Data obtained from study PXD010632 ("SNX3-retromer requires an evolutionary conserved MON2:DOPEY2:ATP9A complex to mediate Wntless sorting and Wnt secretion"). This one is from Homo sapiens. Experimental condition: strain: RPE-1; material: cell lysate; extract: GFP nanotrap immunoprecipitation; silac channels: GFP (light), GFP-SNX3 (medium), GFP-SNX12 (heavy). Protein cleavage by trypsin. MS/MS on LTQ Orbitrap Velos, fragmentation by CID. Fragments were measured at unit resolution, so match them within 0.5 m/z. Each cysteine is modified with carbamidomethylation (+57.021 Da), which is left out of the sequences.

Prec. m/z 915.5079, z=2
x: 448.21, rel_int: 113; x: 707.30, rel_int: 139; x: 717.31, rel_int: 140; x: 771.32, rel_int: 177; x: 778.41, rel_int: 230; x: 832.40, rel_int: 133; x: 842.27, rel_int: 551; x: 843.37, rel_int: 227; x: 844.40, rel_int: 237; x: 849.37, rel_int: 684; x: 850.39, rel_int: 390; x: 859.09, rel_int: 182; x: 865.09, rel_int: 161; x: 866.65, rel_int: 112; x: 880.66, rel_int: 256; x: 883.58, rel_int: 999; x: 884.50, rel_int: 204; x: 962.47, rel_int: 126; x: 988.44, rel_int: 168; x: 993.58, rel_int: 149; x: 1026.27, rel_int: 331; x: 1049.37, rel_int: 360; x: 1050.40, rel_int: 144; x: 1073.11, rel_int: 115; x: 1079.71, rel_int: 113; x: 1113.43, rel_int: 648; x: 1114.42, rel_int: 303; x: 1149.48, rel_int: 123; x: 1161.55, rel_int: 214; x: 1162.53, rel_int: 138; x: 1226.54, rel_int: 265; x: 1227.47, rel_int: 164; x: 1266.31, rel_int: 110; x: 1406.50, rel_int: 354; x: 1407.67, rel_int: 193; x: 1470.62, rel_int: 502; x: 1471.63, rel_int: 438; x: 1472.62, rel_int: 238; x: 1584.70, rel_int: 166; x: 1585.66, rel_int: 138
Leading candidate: IK[+4.0251]NPFLSLAACVM[+15.9949]PSR[+6.0201]
Est. probability: 99%
PTMs: a SILAC label on K2, oxidation on M13 and a heavy SILAC label on R16
Chemical formula: C74[13C]6H130[2H]4N22O22S2
Precursor mass error: +4.1 ppm
Explained intensity: 43%
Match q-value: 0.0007
Protein's organism: Homo sapiens
Precursor neutral mass: 1829.001 Da
Fragment ions:
y(6)	771.32
y(7)	842.27
y(9)	1026.27
y(10)	1113.43
y(11)	1226.54
y(13)	1470.62
y(14)	1584.70
y(15)^2	859.09
b(6)	717.31
b(9)	988.44
y(8)-H2O^2	448.21
y(7) iso1	843.37
y(10) iso1	1114.42
y(11) iso1	1227.47
y(13) iso1	1471.63
y(14) iso1	1585.66